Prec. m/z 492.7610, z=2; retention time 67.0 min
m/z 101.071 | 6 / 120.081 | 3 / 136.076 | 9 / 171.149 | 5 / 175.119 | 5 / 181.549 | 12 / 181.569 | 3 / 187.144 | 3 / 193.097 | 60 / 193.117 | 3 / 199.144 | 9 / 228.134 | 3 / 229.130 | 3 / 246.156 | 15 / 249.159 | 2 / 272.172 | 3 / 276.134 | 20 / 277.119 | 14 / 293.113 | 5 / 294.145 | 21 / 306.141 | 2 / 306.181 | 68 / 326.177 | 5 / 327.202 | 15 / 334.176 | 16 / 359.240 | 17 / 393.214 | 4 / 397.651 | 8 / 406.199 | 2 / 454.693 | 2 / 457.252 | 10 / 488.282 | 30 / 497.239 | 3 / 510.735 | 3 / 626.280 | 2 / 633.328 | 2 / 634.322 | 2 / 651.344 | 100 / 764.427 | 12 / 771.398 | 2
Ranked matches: {"(+57.02)-YLYEIAR": "85%", "anything else": "15%"}
PTMs: carbamidomethylation on the N-terminus; Monoisotopic mass: 983.5076 Da; Matched intensity: 70%
Marked peaks:
136.076	Y immonium
175.119	y1
193.097	a1
229.130	y2-17
246.156	y2
293.113	int YE
306.181	a2
326.177	y5^2
334.176	b2
359.240	y3
406.199	int LYE
488.282	y4
497.239	b3
626.280	b4
633.328	y5-18
634.322	y5-17
651.344	y5
764.427	y6

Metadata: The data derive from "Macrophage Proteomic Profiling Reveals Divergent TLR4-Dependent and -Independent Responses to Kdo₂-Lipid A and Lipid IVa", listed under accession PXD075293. Organism of origin: Mus musculus. Sample details: strain: immortalized bone-marrow-derived macrophages (iBMDM); material: cells; genotype: AOAH knockout; treatment: Pam3CSK4 priming then transfected Kdo2-lipid A (double stimulation); time: 6 h priming then 24 h transfection. Protease used: trypsin. Instrument = LTQ Orbitrap Elite; fragmentation = HCD.